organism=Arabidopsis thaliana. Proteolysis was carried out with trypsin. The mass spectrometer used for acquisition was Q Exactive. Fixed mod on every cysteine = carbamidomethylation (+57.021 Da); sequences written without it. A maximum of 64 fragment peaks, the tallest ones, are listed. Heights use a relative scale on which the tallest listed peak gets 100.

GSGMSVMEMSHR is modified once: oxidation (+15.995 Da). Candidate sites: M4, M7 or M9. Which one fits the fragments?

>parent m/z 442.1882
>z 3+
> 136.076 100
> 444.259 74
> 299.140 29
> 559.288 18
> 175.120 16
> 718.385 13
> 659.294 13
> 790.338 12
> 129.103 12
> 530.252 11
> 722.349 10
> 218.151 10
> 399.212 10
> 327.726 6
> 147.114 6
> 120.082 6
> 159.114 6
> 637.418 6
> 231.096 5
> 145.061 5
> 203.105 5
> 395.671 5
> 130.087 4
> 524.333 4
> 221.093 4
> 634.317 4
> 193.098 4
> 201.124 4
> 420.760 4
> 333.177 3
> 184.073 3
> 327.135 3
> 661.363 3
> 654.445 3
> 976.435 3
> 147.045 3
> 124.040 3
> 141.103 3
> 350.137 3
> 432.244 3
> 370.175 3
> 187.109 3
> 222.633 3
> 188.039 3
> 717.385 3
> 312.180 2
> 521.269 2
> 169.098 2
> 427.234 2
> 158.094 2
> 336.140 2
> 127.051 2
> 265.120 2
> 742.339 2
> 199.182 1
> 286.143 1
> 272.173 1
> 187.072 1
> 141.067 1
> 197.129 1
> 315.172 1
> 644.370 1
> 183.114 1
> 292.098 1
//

Site: M4. Peptide: GSGM(+15.99)SVMEMSHR. y6++ at 395.671, y6 at 790.338 and y8 at 976.435: consistent with M4, not with M7. Compatible with y4 at 530.252, y5 at 659.294 and y6 at 790.338: M4. Not compatible: M9.

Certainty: very strong
Peak annotations: 127.051 (b2-H2O), 145.061 (b2), 158.094 (y1-NH3), 175.120 (y1), 184.073 (b3-H2O), 312.180 (y2), 395.671 (y6++), 399.212 (y3), 530.252 (y4), 659.294 (y5), 790.338 (y6), 976.435 (y8)